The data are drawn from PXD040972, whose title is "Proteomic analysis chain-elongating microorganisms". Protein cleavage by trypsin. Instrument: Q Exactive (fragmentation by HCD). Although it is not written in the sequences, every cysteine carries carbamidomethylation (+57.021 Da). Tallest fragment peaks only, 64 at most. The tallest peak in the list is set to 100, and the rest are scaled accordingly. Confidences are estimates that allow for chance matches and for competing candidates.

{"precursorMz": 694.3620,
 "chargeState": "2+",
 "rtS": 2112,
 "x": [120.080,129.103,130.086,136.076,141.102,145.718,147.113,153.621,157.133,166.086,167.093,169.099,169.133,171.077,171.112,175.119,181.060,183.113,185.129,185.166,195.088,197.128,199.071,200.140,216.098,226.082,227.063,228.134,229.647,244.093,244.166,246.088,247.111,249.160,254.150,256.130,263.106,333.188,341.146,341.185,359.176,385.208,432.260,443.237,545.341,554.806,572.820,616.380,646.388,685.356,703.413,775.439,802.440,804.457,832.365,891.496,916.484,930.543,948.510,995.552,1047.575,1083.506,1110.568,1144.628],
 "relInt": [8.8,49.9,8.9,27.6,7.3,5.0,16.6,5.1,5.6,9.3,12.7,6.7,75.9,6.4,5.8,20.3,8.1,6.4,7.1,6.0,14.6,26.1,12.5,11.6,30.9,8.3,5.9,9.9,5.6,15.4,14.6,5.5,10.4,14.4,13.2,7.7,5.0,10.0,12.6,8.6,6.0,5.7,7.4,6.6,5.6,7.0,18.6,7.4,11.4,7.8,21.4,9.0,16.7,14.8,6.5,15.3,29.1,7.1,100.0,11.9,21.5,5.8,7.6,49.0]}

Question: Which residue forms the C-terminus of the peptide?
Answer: Arginine, written R.

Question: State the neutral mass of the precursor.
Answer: 1386.709 Da, where the mass equals 2 times (m/z − 1.00728).

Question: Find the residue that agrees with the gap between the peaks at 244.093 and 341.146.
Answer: The gap amounts to 97.053; the matching residue is proline (P) at residue mass 97.053.

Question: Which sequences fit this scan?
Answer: NEPVGSTGTIVASR [secure]

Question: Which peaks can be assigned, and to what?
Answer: 175.12 y1; 333.19 y3; 432.26 y4; 545.34 y5; 646.39 y6; 703.41 y7; 804.46 y8; 891.50 y9; 948.51 y10; 1047.58 y11; 1144.63 y12; 572.82 y12^2; 244.09 b2; 341.15 b3; 226.08 b2-18; 216.10 a2; 685.36 precursor-18^2; 254.15 int PVG; 341.19 int PVGS

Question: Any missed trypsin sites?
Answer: None were missed.